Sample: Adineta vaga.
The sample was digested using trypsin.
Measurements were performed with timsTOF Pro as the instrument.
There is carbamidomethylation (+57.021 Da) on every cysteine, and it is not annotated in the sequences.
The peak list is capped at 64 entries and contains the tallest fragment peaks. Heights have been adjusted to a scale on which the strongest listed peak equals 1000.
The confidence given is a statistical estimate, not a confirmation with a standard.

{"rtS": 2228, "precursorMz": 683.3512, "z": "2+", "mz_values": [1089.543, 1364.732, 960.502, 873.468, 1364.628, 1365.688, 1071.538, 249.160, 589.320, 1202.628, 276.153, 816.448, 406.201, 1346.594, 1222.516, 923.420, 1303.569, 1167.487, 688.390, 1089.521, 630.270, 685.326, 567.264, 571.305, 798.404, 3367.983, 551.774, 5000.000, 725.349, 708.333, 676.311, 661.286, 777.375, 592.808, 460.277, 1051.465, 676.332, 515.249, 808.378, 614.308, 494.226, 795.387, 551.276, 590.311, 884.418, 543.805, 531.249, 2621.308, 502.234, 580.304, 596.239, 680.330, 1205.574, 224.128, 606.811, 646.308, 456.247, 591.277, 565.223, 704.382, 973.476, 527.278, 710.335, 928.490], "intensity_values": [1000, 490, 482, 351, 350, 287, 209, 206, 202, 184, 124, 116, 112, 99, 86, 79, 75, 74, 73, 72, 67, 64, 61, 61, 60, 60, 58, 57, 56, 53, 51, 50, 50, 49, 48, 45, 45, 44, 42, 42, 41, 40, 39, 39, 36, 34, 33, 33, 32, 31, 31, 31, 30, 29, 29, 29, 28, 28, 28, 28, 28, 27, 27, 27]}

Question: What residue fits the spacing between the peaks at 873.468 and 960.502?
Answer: Spacing 87.034 -> serine (S), residue mass 87.032.

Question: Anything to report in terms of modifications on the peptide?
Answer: Negative.

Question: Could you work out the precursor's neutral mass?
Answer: Using (m/z − 1.00728) × 2, the mass is 1364.688 Da.

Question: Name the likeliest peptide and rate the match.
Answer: YLESGQVELAEK
Est. probability: 99%
Close rivals: none found

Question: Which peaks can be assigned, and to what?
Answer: 276.15 -> y2, 460.28 -> y4, 589.32 -> y5, 688.39 -> y6, 816.45 -> y7, 873.47 -> y8, 960.50 -> y9, 1089.54 -> y10, 1202.63 -> y11, 406.20 -> b3, 777.38 -> b7, 571.31 -> y5-H2O, 1071.54 -> y10-H2O, 592.81 -> y11-H2O²⁺, 661.29 -> b6-NH3, 249.16 -> a2, 1365.69 -> p

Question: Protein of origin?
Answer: PH domain-containing protein (EDS130_LOCUS12991, A0A814E491, Adineta ricciae), residues 731 to 742.